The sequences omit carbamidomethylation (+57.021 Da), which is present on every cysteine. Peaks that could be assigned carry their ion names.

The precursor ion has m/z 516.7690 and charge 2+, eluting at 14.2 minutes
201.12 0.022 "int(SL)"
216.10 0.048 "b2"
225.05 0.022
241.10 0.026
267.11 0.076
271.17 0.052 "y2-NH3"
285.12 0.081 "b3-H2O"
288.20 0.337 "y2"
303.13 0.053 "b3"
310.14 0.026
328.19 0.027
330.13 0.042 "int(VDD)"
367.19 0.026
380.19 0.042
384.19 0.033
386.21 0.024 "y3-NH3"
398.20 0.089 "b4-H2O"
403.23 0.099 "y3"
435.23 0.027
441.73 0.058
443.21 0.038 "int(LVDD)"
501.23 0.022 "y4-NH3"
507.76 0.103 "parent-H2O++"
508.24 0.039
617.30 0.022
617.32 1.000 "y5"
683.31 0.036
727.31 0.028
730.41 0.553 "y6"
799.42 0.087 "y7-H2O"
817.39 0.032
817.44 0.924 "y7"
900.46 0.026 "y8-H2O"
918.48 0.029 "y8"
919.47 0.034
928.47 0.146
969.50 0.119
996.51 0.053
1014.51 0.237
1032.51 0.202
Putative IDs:
1) NTSLVDDIR [99%]
PTMs: none | Share of listed intensity explained: 73% | Backbone bonds with an ion: 6 of 8 | Neutral mass: 1031.523 Da | Order taken from the database: V5-D6, I8-R9

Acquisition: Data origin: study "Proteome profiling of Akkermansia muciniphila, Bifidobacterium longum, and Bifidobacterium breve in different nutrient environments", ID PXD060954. Source species: Akkermansia muciniphila ATCC BAA-835. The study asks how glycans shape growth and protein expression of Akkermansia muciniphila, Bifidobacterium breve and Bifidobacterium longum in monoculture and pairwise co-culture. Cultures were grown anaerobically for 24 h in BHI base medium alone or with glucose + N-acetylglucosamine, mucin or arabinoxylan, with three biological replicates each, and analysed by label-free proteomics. Sample details: strain: ATCC BAA-835; treatment: monoculture; medium: BHI base medium; material: cell pellet; time: 24 h. The protease used was trypsin. For these measurements the instrument was timsTOF Pro.